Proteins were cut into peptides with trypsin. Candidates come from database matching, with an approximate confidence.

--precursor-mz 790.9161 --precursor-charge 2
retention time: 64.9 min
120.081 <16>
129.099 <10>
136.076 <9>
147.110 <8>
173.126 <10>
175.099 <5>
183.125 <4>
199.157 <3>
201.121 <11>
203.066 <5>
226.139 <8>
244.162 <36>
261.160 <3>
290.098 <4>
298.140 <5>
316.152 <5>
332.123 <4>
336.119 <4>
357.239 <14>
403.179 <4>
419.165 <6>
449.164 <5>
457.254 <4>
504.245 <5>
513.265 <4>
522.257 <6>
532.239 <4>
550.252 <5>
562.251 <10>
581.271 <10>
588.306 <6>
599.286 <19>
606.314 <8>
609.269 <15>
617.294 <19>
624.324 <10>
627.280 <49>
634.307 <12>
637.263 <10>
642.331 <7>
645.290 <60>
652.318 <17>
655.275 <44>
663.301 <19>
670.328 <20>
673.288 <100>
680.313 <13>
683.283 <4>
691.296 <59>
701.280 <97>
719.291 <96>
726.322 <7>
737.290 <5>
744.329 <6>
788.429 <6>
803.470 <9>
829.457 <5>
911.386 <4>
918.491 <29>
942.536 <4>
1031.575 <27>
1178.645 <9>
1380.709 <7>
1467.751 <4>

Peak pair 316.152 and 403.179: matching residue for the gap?
The step is 87.027; serine (S) has residue mass 87.032 and matches it.

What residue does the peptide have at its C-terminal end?
K, lysine.

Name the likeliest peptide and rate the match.
LSDSFLDEGFILPK, probability 99%

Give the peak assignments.
imm(F) 120.081
a2 173.126
b2 201.121
y2 244.162
b3-H2O 298.140
b3 316.152
b4 403.179
a5 522.257
b5-H2O 532.239
b5 550.252
y7 803.470
y8 918.491
y9 1031.575
y10 1178.645
y12 1380.709
y13 1467.751

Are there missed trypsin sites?
None.

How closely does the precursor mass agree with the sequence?
The calculated m/z comes out at 790.9140, for an error of +2.7 ppm.